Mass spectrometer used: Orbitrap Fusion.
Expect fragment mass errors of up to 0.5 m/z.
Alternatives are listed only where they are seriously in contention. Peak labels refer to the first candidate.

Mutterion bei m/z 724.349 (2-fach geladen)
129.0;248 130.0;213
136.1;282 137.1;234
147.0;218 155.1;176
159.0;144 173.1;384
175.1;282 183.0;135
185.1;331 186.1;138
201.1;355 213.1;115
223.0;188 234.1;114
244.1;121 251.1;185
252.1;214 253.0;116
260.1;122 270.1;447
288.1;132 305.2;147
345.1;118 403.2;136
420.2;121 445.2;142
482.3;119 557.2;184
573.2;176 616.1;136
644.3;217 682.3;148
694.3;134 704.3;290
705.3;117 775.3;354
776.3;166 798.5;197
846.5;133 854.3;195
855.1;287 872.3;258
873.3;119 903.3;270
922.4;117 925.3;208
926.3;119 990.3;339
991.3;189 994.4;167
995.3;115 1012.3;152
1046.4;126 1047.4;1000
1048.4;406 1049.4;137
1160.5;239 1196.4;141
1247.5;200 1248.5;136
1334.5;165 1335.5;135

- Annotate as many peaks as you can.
  y1 +R(+10.01) at 185.1, y3 +ME at 445.2, y4 +Q at 573.2, y5 +M at 704.3, y6 +A at 775.3, y7 +Q at 903.3, y8 +S at 990.3, y9 +G at 1047.4, y10 +L at 1160.5, y11 +S at 1247.5, y12 +S at 1334.5, b2 +IS at 201.1, b3 +S at 288.1, b2-H2O at 183.0, b3-H2O at 270.1, a2 at 173.1, a3 at 260.1, y5 M+1 at 705.3, y6 M+1 at 776.3, y8 M+1 at 991.3, y9 M+1 at 1048.4, y11 M+1 at 1248.5, y12 M+1 at 1335.5

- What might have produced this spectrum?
  ISSLGSQAMQMER(+10.01) (prob. 99%)

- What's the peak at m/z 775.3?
  m/z 775.3 is due to y6, that is, the last 6 residues (AMQMER), charge 1+.

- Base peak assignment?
  Peak at m/z 1047.4, assigned y9: the last 9 residues (GSQAMQMER), charge 1+.

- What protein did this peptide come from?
  Breakpoint cluster region protein (BCR, P11274), residues 200 to 212.

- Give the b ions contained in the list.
  b2 and b3.